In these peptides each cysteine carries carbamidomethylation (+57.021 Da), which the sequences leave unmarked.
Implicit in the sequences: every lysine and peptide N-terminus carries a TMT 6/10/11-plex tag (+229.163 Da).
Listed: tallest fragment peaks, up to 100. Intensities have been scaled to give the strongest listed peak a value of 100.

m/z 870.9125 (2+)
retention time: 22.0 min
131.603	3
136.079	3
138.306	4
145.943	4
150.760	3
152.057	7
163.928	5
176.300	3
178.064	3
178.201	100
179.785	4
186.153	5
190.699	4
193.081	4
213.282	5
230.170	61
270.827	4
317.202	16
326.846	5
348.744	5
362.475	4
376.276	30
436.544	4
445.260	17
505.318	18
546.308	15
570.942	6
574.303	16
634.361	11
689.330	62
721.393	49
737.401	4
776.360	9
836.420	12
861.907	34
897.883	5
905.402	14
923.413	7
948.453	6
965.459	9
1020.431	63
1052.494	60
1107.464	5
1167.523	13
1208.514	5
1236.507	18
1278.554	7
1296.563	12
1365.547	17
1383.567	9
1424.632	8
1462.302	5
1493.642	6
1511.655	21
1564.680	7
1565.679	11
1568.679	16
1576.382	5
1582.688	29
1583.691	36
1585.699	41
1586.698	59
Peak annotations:
| m/z | ion |
|---|---|
| 376.276 | y(1)+ |
| 505.318 | y(2)+ |
| 634.361 | y(3)+ |
| 721.393 | y(4)+ |
| 836.420 | y(5)+ |
| 965.459 | y(6)+ |
| 1052.494 | y(7)+ |
| 1167.523 | y(8)+ |
| 1296.563 | y(9)+ |
| 1424.632 | y(10)+ |
| 317.202 | b(1)+ |
| 445.260 | b(2)+ |
| 574.303 | b(3)+ |
| 689.330 | b(4)+ |
| 776.360 | b(5)+ |
| 905.402 | b(6)+ |
| 1020.431 | b(7)+ |
| 1107.464 | b(8)+ |
| 1236.507 | b(9)+ |
| 1365.547 | b(10)+ |
| 1278.554 | y(9)-H2O+ |
| 546.308 | a(3)+ |
| 1208.514 | a(9)+ |
| 861.907 | prec-H2O++ |
| 230.170 | tag ion |
Match: SQEDSEDSEEK
Confidence: very high
Chemical formula: C64[13C]8H115N15[15N]2O32 | Explained intensity: 56% | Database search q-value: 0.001 | From protein: Nuclear ubiquitous casein and cyclin-dependent kinase substrate 1 (Nucks1, Q80XU3) | Organism: Mus musculus | Observed mass: 1739.810 Da | Specificity: one end was not made by the enzyme | Residues whose order the peaks leave open: none

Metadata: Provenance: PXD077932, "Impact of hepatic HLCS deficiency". Species of origin: Mus musculus. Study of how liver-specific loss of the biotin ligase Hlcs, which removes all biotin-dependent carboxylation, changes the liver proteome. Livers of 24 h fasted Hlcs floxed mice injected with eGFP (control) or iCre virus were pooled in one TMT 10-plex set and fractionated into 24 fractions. Sample conditions: run type: fraction series; material: liver; genotype: Hlcs floxed; time: 24 h fasted; tmt mix: eGFP-injected control and iCre-injected Hlcs liver knockout; fraction: 20. The proteins underwent trypsin digestion. Instrument used: Orbitrap Fusion Lumos. Fragmentation used: HCD.